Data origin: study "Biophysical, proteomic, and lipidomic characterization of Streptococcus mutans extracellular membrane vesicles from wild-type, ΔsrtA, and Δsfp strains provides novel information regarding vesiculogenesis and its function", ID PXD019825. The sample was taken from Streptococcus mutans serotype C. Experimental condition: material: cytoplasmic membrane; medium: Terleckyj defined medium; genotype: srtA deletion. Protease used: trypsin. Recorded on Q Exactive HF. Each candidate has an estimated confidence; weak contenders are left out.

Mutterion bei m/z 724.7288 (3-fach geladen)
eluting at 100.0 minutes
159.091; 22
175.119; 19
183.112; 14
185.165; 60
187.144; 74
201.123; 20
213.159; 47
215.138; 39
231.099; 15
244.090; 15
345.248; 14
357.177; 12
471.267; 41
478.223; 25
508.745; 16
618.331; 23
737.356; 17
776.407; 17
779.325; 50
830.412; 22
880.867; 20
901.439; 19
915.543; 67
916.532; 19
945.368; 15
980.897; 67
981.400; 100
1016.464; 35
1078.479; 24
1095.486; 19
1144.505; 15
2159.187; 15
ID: KRADFPN(deam)ADQLTDLLQVVK
Reliability: good
Modified residues: deamidation on N7
Molecular formula: C96H158N26O31
Calculated mass: 2171.1586 Da
Mass error: +2.7 ppm
Explained intensity: 27%
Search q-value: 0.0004
Protein: Malolactic enzyme (IGS65_008360, A0AAX1K1Q5)
Protein positions: 346-364
Precursor neutral mass: 2171.165 Da
Order not fixed by the main ion series: K1-D4, P6-N7, Q10-L11, T12-D13, L14-Q16, V17-K19
Ion assignments: [(345.248, "y3+"), (357.177, "internal DQL"), (471.267, "b4+"), (508.745, "b9++"), (618.331, "b5+"), (737.356, "b13++"), (830.412, "b7+"), (901.439, "b8+"), (915.543, "y8+"), (1016.464, "b9+")]